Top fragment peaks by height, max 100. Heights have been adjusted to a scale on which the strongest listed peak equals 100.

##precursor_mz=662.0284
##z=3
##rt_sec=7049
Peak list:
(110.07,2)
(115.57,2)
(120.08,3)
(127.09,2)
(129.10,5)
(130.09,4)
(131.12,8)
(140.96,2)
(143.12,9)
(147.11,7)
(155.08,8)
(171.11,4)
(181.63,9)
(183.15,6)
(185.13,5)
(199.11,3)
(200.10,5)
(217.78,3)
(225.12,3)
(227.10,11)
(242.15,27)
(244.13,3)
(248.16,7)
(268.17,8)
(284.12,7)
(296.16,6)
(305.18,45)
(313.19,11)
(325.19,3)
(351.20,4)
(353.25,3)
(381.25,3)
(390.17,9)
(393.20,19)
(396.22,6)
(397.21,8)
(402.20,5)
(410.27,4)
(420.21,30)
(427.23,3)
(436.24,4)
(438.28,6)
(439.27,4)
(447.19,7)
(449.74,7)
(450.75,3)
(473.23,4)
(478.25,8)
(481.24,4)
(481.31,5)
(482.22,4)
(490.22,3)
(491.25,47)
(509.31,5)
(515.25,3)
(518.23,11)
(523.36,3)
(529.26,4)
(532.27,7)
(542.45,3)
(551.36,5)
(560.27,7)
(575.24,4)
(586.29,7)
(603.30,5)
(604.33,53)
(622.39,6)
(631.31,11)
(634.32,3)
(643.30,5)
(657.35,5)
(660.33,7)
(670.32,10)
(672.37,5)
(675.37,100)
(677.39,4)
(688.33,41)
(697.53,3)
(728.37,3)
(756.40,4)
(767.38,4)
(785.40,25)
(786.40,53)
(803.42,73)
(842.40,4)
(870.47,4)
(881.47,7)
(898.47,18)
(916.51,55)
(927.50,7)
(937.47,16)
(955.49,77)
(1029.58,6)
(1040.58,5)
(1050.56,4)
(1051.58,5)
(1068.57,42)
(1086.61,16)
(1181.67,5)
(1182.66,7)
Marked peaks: 147.11 (y(1) +K), 248.16 (y(2) +T), 305.18 (y(3) +G), 420.21 (y(4) +D), 491.25 (y(5) +A), 604.33 (y(6) +L), 675.37 (y(7) +A), 803.42 (y(8) +Q), 916.51 (y(9) +L), 1029.58 (y(10) +I), 1086.61 (y(11) +G), 677.39 (y(14)++ +GPL), 171.11 (b(2) +IG), 268.17 (b(3) +P), 397.21 (b(4) +E), 560.27 (b(5) +Y), 631.31 (b(6) +A), 688.33 (b(7) +G), 898.47 (b(9) +PL), 955.49 (b(10) +G), 1068.57 (b(11) +I), 129.10 (y(1)-H2O), 130.09 (y(1)-NH3), 402.20 (y(4)-H2O), 473.23 (y(5)-H2O), 786.40 (y(8)-NH3), 1182.66 (y(12)-NH3), 670.32 (b(7)-H2O), 937.47 (b(10)-H2O), 1050.56 (b(11)-H2O), 143.12 (a(2)), 532.27 (a(5)), 660.33 (a(7)), 870.47 (a(9)), 127.09 (int GP-CO), 155.08 (int GP), 185.13 (int AL), 199.11 (int PE-CO), 200.10 (int QA), 227.10 (int PE), 242.15 (int LQ), 284.12 (int GPE), 313.19 (int LQA), 325.19 (int GPLG), 381.25 (int PLGI), 390.17 (int PEY), 447.19 (int GPEY), 518.23 (int PEYAG), 622.39 (int PLGILQ)
Putative peptide: IGPEYAGPLGILQALADGTK
Reliability: 99%
Chemical formula: C90H146N22O28 | Intensity explained: 78% | Source protein: NAD(P)H-quinone oxidoreductase subunit 1, chloroplastic (ndhA, Q37165) | Protein's organism: Arabidopsis thaliana | Measured neutral mass: 1983.063 Da

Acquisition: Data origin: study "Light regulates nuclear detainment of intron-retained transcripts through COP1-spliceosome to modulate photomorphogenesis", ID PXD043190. Species: Arabidopsis thaliana. Sample details: genotype: DCS3 overexpression (HA tag); treatment: immunoprecipitation bait DCS3 (HA tag). Digestion was done with trypsin. Which instrument and fragmentation? Orbitrap Fusion and HCD.